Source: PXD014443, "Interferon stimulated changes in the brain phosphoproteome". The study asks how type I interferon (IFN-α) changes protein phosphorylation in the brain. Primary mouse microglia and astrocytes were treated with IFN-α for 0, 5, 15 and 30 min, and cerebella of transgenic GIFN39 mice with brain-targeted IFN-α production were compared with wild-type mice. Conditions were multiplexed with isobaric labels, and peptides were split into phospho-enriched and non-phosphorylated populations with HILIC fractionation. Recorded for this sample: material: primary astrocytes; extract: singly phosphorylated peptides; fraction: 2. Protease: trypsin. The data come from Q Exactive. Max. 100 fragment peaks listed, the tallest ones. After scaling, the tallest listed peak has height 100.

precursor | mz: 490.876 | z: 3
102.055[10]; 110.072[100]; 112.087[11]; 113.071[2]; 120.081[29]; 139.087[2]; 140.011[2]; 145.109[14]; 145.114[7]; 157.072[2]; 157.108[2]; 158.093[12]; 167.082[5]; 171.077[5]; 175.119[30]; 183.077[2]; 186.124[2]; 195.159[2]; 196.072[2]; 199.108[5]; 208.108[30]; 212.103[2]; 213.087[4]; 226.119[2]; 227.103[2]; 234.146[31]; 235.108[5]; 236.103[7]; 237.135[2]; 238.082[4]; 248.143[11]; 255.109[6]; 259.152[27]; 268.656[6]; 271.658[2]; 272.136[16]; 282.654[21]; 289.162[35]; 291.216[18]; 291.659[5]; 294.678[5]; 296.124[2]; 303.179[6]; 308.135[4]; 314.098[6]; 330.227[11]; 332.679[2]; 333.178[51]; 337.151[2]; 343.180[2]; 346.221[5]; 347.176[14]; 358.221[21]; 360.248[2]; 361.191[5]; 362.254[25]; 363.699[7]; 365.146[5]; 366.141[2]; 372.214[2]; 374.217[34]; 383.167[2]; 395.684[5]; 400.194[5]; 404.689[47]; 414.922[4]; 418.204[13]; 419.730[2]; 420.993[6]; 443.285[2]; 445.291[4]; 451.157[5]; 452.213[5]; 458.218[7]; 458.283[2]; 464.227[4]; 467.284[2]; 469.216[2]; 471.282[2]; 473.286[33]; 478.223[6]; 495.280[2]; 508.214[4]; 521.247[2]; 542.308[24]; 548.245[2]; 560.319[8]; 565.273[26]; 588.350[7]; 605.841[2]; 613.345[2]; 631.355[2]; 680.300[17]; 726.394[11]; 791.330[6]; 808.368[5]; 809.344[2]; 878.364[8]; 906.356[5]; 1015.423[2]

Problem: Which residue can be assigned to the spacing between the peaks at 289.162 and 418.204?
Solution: The difference is 129.042, which corresponds to glutamate (E), residue mass 129.043.

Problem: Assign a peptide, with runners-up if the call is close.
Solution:
* (itraq4)-NVHS(ph)EDFENR 99%

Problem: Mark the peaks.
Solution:
175.119	y1
289.162	y2
418.204	y3
565.273	y4
680.300	y5
809.344	y6
259.152	b1
358.221	b2
495.280	b3
248.143	b3^2+
906.356	b6
157.108	y1-H2O
158.093	y1-NH3
272.136	y2-NH3
400.194	y3-H2O
548.245	y4-NH3
878.364	y7-H3PO4
1015.423	y8-H3PO4
508.214	y8-H3PO4^2+
282.654	b4-H3PO4^2+
347.176	b5-H3PO4^2+
808.368	b6-H3PO4
404.689	b6-H3PO4^2+
478.223	b7-H3PO4^2+
330.227	a2
467.284	a3
458.218	prec-H3PO4^3+
237.135	int(VH)
102.055	imm(E)
110.072	imm(H)
112.087	imm(R-NH3)
120.081	imm(F)
145.109	tag ion

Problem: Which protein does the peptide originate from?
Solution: Activity-dependent neuroprotector homeobox protein (Adnp, Q9Z103), residues 95 to 104.